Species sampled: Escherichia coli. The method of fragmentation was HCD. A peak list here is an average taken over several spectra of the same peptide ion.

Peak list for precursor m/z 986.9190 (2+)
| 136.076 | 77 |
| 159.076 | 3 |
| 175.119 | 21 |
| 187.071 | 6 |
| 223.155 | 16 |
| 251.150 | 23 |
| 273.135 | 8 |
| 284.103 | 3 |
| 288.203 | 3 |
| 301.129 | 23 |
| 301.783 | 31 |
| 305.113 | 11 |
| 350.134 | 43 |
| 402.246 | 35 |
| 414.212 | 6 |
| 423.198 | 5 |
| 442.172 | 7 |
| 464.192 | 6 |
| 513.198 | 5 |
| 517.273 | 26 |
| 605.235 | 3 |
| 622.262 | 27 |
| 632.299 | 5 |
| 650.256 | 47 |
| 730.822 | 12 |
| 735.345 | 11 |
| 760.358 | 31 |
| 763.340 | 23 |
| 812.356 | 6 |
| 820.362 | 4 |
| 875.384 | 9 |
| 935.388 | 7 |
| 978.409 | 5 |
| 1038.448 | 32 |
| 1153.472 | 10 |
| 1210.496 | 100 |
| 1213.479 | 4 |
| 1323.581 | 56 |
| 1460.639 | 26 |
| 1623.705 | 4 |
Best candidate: DAYYHLGDYDQDDNLR (0.99)
Modifications: none | Formula: C85H117N23O32 | Calculated mass: 1971.8235 Da | Bonds covered: 14 of 15 | Protein: Uncharacterized protein YagK (yagK, P77657) | Organism: Escherichia coli | Stretches of unproven order: D1-A2
Peak annotations:
| 136.076 | 77 | = Y immonium
| 159.076 | 3 | = a2
| 175.119 | 21 | = y1
| 187.071 | 6 | = b2
| 223.155 | 16 | = internal HL-CO
| 251.150 | 23 | = internal HL
| 273.135 | 8 | = internal YH-CO
| 284.103 | 3 | = ?
| 288.203 | 3 | = y2
| 301.129 | 23 | = internal YH
| 301.783 | 31 | = ?
| 305.113 | 11 | = ?
| 350.134 | 43 | = b3
| 402.246 | 35 | = y3
| 414.212 | 6 | = internal YHL
| 423.198 | 5 | = internal HLGD
| 442.172 | 7 | = ?
| 464.192 | 6 | = internal YYH
| 513.198 | 5 | = b4
| 517.273 | 26 | = y4
| 605.235 | 3 | = ?
| 622.262 | 27 | = a5
| 632.299 | 5 | = y5
| 650.256 | 47 | = b5
| 730.822 | 12 | = y12 2+
| 735.345 | 11 | = a6
| 760.358 | 31 | = y6
| 763.340 | 23 | = b6
| 812.356 | 6 | = y13 2+
| 820.362 | 4 | = b7
| 875.384 | 9 | = y7
| 935.388 | 7 | = b8
| 978.409 | 5 | = precursor-NH3 2+
| 1038.448 | 32 | = y8
| 1153.472 | 10 | = y9
| 1210.496 | 100 | = y10
| 1213.479 | 4 | = b10
| 1323.581 | 56 | = y11
| 1460.639 | 26 | = y12
| 1623.705 | 4 | = y13